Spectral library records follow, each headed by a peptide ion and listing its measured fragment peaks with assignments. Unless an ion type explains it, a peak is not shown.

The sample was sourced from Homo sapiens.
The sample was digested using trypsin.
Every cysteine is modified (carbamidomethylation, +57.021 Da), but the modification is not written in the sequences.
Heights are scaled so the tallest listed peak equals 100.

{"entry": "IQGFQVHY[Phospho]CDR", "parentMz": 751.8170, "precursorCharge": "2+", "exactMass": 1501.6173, "msms": [[446.246, 30, "b4+"], [450.176, 28, "y3+"], [622.251, 28, "y9-H2O++"], [631.242, 100, "y9++"], [686.764, 51, "y10-NH3++"], [695.277, 62, "y10++"], [810.427, 33, "b7+"], [830.270, 52, "y5+"], [929.344, 29, "y6+"], [1261.471, 57, "y9+"]]}
Reliability: 99%